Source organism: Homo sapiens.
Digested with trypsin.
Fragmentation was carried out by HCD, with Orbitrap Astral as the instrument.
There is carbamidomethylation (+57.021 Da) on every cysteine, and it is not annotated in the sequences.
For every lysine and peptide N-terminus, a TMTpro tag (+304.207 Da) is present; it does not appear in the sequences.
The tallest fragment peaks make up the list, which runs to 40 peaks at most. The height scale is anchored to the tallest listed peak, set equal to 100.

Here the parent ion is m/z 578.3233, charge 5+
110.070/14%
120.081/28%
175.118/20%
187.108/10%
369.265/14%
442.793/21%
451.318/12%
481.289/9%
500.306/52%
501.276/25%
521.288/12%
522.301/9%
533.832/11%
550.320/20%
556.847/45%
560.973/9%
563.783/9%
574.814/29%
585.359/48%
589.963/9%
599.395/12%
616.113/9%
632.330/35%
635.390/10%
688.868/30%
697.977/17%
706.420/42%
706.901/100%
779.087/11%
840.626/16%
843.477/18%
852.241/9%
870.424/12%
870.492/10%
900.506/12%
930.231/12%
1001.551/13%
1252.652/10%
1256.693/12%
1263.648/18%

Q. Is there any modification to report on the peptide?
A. No, there is none to report.

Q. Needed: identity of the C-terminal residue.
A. R = arginine.

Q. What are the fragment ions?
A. 175.118: y1 | 522.301: y4 | 635.390: y5 | 706.420: y6 | 843.477: y7 | 900.506: y8 | 1001.551: y9 | 501.276: y9++ | 574.814: y10++ | 1263.648: y11 | 632.330: y11++ | 688.868: y12++ | 369.265: b1++ | 442.793: b2++ | 500.306: b3++ | 556.847: b4++ | 585.359: b5++ | 706.901: b7++ | 870.492: b10++ | 110.070: imm H | 120.081: imm F

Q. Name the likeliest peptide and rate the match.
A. KFDLGQDVIDFTGHALALYR
Confidence in the match: 0.99
Close rivals: -

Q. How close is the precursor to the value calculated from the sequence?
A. That is an error of -3.0 ppm, since the calculated m/z is 578.3251.

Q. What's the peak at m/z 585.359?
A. The peak at m/z 585.359 comes from b5++, that is, the first 5 residues (KFDLG), charge 2+.

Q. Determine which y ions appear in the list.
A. y1, y4, y5, y6, y7, y8, y9, y10, y11 and y12.

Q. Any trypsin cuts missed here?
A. Yes, 1: after K1.